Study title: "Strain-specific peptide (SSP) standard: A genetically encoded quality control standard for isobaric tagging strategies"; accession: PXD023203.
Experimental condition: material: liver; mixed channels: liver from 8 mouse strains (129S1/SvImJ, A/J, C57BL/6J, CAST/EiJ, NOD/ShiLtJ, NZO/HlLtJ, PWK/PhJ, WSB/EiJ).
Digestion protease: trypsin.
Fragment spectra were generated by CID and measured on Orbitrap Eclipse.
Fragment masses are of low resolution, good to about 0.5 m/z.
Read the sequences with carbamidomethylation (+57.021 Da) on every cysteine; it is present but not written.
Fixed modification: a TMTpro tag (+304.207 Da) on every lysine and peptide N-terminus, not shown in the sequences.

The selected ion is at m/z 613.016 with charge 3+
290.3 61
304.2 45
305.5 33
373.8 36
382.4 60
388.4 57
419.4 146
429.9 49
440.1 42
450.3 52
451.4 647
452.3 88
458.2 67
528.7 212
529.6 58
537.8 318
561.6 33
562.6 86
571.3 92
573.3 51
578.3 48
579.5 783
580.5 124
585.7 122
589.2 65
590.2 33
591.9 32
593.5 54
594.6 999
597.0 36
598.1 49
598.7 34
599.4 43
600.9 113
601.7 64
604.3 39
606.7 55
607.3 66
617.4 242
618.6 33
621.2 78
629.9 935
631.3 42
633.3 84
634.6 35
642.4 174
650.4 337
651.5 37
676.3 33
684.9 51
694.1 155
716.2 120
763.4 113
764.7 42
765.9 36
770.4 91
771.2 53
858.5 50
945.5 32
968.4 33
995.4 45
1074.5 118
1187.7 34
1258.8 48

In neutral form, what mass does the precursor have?
Evaluating 3 × (m/z − 1.00728) gives 1836.026 Da.

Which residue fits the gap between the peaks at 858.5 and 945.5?
The gap comes to 87.0. The residue that fits is serine (S), residue mass 87.0.

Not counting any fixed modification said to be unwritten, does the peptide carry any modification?
No reportable modification.

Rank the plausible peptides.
{"NPTPGSSELAQK": "99%"}

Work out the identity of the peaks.
290.3: y2++; 382.4: y4++; 419.4: b1+; 429.9: b6++; 451.4: y1+; 452.3: y1+ M+1; 528.7: b8-H2O++; 537.8: b8++; 562.6: y8++; 579.5: y2+; 580.5: y2+ M+1; 594.6: b9++; 599.4: b3-H2O+; 617.4: b3+; 618.6: b3+ M+1; 629.9: b10++; 650.4: y3+; 651.5: y3+ M+1; 684.9: b11-H2O++; 694.1: b11++; 763.4: y4+; 858.5: b6+; 945.5: b7+; 1074.5: b8+; 1187.7: b9+; 1258.8: b10+

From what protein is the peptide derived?
Arylacetamide deacetylase (Aadac, Q99PG0), residues 298 to 309.

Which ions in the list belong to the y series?
y1, y2, y3, y4 and y8.

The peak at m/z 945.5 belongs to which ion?
The ion at m/z 945.5 is b7+, corresponding to the first 7 residues (NPTPGSS), charge 1+.